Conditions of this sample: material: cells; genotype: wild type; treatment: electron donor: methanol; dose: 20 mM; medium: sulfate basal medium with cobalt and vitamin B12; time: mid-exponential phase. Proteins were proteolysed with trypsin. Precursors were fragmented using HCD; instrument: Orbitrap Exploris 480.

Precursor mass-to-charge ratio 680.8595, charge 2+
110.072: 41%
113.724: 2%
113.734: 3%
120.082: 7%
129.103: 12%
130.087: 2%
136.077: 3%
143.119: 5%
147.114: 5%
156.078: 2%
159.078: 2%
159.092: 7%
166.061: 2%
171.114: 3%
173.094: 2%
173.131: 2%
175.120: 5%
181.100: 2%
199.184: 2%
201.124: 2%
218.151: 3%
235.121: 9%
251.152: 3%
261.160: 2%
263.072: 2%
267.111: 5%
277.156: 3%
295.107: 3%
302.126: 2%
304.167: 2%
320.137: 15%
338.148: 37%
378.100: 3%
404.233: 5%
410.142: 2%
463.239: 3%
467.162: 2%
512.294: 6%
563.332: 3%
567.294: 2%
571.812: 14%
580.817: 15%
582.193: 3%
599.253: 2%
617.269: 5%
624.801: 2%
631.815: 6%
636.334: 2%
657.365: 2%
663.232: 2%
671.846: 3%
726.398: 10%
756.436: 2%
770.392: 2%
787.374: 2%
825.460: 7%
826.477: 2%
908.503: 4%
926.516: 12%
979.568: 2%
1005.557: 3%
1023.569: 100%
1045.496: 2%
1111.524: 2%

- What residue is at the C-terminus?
  R (arginine).

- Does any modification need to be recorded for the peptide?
  None to report.

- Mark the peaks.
  175.12 (y1); 563.33 (y5); 726.40 (y6); 825.46 (y7); 926.52 (y8); 1023.57 (y9); 580.82 (y10++); 338.15 (b3); 908.50 (y8-H2O); 1005.56 (y9-H2O); 571.81 (y10-H2O++); 636.33 (y11-H2O++); 320.14 (b3-H2O); 173.09 (a2); 671.85 (precursor-H2O++); 173.13 (int(TV-CO)); 201.12 (int(TV)); 235.12 (int(HP)); 261.16 (int(FL)); 267.11 (int(EH)); 110.07 (imm. H); 120.08 (imm. F); 136.08 (imm. Y)

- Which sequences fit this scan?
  {"AEHPTVYAGFLR": "99%"}

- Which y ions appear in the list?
  y1, y5, y6, y7, y8, y9 and y10.